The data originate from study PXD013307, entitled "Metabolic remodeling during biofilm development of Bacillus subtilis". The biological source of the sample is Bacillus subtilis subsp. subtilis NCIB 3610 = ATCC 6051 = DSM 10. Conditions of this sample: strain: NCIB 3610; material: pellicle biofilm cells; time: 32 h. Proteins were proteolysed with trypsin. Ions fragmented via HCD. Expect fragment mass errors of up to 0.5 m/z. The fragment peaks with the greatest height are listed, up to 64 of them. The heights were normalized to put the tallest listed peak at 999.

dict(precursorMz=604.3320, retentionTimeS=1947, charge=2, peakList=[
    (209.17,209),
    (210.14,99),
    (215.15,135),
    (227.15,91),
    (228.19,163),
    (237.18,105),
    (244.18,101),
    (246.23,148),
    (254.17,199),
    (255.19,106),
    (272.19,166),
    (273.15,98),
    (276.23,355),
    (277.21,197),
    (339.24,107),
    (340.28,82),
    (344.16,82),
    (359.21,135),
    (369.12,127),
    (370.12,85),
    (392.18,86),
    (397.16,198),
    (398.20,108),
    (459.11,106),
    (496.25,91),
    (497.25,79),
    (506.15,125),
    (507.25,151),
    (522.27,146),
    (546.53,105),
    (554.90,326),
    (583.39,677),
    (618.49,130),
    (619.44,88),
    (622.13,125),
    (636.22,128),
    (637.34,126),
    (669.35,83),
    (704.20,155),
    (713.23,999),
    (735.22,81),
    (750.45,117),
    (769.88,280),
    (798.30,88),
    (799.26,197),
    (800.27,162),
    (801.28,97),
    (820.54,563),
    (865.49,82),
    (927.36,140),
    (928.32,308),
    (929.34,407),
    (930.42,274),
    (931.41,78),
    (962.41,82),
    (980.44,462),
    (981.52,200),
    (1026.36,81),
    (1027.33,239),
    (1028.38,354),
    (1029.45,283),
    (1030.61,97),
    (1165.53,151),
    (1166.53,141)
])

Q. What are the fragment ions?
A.
  228.19 b2
  246.23 y2
  359.21 y3
  522.27 y4
  554.90 y9++
  669.35 b6-NH3
  750.45 y6
  865.49 y7
  962.41 b8
  980.44 y8
  981.52 y8 iso1

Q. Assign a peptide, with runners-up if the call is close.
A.
* VKDDIDYLVK 99%

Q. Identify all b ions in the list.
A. b2 and b8.

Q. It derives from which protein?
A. Uncharacterized lipoprotein YjhA (yjhA, O34725), residues 202 to 211.

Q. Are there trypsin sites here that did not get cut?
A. n = 1; after K2.